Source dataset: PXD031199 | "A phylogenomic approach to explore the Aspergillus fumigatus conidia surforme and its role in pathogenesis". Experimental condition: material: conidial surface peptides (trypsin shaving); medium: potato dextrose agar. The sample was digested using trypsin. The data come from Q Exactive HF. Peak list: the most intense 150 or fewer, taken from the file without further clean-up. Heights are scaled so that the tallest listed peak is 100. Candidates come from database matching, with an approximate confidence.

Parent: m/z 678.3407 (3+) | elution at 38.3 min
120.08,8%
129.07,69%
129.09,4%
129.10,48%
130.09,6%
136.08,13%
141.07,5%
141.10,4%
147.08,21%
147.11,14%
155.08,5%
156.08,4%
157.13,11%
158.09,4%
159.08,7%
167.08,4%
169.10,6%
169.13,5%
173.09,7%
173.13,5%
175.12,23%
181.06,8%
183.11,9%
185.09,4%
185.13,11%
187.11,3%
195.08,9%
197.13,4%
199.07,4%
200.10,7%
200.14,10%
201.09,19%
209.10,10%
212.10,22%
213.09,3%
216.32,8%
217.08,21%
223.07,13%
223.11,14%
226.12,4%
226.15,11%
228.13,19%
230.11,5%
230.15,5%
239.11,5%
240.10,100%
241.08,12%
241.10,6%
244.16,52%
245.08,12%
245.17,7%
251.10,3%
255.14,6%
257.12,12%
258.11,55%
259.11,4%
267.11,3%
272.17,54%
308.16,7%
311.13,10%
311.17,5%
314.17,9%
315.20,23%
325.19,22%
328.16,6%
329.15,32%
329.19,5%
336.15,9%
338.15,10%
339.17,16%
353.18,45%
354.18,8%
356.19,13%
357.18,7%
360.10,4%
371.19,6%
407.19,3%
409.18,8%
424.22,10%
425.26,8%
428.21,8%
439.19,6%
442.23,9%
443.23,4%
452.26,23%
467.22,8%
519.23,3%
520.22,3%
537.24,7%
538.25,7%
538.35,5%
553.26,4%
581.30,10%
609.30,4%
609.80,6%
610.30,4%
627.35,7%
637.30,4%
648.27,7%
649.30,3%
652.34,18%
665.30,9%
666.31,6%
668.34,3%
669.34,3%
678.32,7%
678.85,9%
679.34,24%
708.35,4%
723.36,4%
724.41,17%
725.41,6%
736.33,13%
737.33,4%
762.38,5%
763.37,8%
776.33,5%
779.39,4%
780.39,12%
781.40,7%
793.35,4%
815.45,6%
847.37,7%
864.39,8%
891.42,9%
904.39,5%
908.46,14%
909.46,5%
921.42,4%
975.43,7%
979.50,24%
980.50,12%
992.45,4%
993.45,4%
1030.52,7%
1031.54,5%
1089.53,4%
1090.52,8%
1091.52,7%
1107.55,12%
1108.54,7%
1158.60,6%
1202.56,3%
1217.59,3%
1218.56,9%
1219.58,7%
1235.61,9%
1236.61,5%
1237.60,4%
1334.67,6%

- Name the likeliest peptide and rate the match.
  EQLAEQVQQAQQAEHAPK (prob. 0.99)

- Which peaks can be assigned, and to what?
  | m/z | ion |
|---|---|
| 240.10 | b(2)-H2O |
| 258.11 | b(2) |
| 244.16 | y(2) |
| 129.10 | y(1)-H2O |
| 353.18 | b(3)-H2O |
| 329.15 | int. AEQ |
| 979.50 | y(9) |
| 315.20 | y(3) |
| 452.26 | y(4) |
| 652.34 | y(6) |
| 339.17 | int. EQV-H2O |
| 908.46 | y(8) |
| 147.11 | y(1) |
| 356.19 | int. QVQ |
| 1107.55 | y(10) |
| 780.39 | y(7) |
| 980.50 | y(9) iso1 |
| 226.15 | y(2)-H2O |
| 581.30 | y(5) |
| 311.13 | int. AEQ-H2O |
| 338.15 | int. AEH |
| 424.22 | b(4)-H2O |
| 1218.56 | y(11)-NH3 |
| 442.23 | b(4) |
| 891.42 | y(8)-NH3 |
| 1235.61 | y(11) |
| 314.17 | int. LAE |
| 354.18 | b(3)-H2O iso1 |
| 428.21 | int. AEQV |
| 1090.52 | y(10)-NH3 |
| 763.37 | y(7)-NH3 |
| 409.18 | int. AEHA |
| 357.18 | int. EQV |
| 781.40 | y(7) iso1 |
| 245.17 | y(2) iso1 |
| 1091.52 | y(10)-NH3 iso1 |
| 1334.67 | y(12) |
| 328.16 | int. QQA |
| 609.80 | y(11)-NH3 2+ |
| 371.19 | b(3) |
| 241.10 | b(2)-H2O iso1 |
| 130.09 | y(1)-NH3 |
| 1236.61 | y(11) iso1 |
| 230.11 | a(2) |
| 762.38 | y(7)-H2O |
| 909.46 | y(8) iso1 |
| 723.36 | y(13)-NH3 2+ |
| 259.11 | b(2) iso1 |
| 553.26 | b(5)-H2O |
| 1237.60 | y(11) iso2 |
| 610.30 | y(11)-NH3 2+ iso1 |
| 443.23 | b(4) iso1 |
| 609.30 | y(11)-H2O 2+ |
| 1089.53 | y(10)-H2O |
| 1217.59 | y(11)-H2O |

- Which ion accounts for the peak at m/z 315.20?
  Identity of m/z 315.20: y(3) - the last 3 residues (APK), charge 1+.

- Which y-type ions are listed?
  y1, y2, y3, y4, y5, y6, y7, y8, y9, y10, y11 and y12.

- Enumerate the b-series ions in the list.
  b2, b3 and b4.